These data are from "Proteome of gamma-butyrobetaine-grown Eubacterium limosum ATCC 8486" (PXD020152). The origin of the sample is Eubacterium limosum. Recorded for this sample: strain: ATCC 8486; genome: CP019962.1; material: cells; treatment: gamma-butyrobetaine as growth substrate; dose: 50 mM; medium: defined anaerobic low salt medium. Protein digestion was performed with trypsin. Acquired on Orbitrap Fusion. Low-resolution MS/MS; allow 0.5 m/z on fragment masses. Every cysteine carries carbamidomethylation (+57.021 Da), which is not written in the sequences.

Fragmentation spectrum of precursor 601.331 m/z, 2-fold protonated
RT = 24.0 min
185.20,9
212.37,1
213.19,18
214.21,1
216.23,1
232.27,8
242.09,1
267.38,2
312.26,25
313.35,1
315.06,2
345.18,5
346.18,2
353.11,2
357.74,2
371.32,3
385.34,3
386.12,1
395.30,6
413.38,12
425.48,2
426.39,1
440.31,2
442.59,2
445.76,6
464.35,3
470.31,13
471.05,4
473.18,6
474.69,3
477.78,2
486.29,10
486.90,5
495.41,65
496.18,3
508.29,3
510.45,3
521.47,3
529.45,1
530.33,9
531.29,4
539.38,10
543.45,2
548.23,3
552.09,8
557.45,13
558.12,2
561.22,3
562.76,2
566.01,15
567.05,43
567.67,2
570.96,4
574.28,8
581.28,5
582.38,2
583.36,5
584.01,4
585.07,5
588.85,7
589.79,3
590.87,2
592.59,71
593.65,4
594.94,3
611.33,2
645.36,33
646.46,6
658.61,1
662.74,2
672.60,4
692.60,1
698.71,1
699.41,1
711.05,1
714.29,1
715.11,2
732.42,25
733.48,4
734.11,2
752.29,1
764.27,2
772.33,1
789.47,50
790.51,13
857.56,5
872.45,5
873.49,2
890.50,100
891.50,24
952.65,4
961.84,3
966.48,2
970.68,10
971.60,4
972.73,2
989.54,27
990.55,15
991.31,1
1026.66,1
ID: VLVTGSN[+0.9840]GQLGR
Conf.: 0.98
Also possible: n/a
Theoretical neutral mass: 1200.6463 Da | Share of listed intensity explained: 71% | Precursor neutral mass: 1200.647 Da | Residues whose order the peaks leave open: V1-L2, G8-Q9, G11-R12
What each peak is: 232.27: y2 | 345.18: y3 | 530.33: y5 | 645.36: y6 | 732.42: y7 | 789.47: y8 | 890.50: y9 | 445.76: y9^2 | 989.54: y10 | 495.41: y10^2 | 213.19: b2 | 312.26: b3 | 413.38: b4 | 470.31: b5 | 557.45: b6 | 857.56: b9 | 970.68: b10 | 872.45: y9-H2O | 486.29: y10-H2O^2 | 539.38: b6-H2O | 952.65: b10-H2O | 185.20: a2 | 385.34: a4 | 592.59: parent-H2O^2 | 531.29: y5 13C | 646.46: y6 13C | 733.48: y7 13C | 790.51: y8 13C | 891.50: y9 13C | 990.55: y10 13C